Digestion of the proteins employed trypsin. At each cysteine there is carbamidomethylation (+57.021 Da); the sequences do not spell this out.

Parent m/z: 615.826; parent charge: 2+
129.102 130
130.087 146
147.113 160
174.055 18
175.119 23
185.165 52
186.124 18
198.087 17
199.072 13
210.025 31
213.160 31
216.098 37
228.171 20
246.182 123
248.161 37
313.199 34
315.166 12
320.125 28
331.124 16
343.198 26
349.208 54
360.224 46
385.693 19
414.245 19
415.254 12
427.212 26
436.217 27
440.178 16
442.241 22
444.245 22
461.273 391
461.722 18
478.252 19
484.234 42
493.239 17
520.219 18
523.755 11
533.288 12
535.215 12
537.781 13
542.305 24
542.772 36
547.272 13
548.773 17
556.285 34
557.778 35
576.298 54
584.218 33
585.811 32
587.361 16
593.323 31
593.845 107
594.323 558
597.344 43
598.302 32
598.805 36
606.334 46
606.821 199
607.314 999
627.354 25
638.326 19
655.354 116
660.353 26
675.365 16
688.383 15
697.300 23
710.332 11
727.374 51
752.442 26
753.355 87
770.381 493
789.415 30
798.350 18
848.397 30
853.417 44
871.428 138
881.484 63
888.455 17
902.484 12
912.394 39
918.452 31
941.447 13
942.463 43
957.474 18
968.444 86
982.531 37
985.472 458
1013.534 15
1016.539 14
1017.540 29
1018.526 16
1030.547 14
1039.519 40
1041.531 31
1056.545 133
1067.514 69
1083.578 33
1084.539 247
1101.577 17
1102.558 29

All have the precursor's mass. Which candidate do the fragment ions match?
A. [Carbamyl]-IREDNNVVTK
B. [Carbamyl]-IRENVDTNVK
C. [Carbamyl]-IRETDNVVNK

B, which is [Carbamyl]-IRENVDTNVK. A count of matched b and y ions gives 9 for A, 21 for B and 11 for C.

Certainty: strong
Marked peaks:
ion	m/z
y1 +K	147.113
y2 +V	246.182
y3 +N	360.224
y4 +T	461.273
y5 +D	576.298
y6 +V	675.365
y7 +N	789.415
y8 +E	918.452
y9++ +R	537.781
b2 +[Carbamyl]-IR	313.199
b3 +E	442.241
b4 +N	556.285
b5 +V	655.354
b6 +D	770.381
b6++	385.693
b7 +T	871.428
b7++	436.217
b8 +N	985.472
b8++	493.239
b9 +V	1084.539
b9++	542.772
y1-NH3	130.087
y2-H2O	228.171
y3-NH3	343.198
y4-NH3	444.245
y9-H2O	1056.545
b5-NH3	638.326
b6-NH3	753.355
b7-H2O	853.417
b7-H2O++	427.212
b8-NH3	968.444
b8-H2O++	484.234
b9-NH3	1067.514
a1	129.102
a3	414.245
a5	627.354
a8	957.474
prec-H2O++	606.821
prec-NH3++	607.314
internal-TN-H2O	198.087
internal-TN	216.098
internal-TNV	315.166
internal-DTN	331.124